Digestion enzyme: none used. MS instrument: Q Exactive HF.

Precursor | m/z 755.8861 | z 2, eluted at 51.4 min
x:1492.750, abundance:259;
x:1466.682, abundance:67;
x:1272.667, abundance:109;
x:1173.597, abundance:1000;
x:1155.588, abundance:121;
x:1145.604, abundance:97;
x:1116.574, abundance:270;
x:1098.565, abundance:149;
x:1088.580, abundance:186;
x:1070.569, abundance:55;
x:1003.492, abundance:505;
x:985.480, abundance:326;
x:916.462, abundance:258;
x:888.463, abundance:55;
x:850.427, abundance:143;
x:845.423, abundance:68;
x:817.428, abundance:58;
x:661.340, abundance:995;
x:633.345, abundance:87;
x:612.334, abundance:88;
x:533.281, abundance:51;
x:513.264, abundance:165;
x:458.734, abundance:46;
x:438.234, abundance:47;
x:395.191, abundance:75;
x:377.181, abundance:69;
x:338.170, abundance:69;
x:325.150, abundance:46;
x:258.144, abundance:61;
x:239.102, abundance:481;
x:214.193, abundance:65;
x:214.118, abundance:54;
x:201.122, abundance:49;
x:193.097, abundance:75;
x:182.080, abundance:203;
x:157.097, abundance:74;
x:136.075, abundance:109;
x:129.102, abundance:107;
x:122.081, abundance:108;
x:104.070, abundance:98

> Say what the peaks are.
y1 +Y (182.080), y2 +G (239.102), y3 +V (338.170), y4 +G (395.191), y9 (850.427), b5 (533.281), b6 +Q (661.340), b8 +PS (845.423), b9 +A (916.462), b9^2 (458.734), b10 +S (1003.492), b11 +L (1116.574), b12 +G (1173.597), b13 +V (1272.667), y4-H2O (377.181), b10-H2O (985.480), b11-H2O (1098.565), b12-H2O (1155.588), a6 (633.345), a8 (817.428), a9 (888.463), a11 (1088.580), a12 (1145.604), int(GV-CO) (129.102), int(GV) (157.097), int(SL) (201.122), int(GVG) (214.118), int(SLG) (258.144), int(PSASLG) (513.264), imm. Y (136.075)

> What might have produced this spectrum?
AAYRAQPSASLGVGY - firm

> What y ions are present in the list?
y1, y2, y3, y4 and y9.

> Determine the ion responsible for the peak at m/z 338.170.
Identity of m/z 338.170: y3 - the last 3 residues (VGY), charge 1+.

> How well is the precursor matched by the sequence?
The deviation from the calculated m/z of 755.8861 is 0.0 ppm.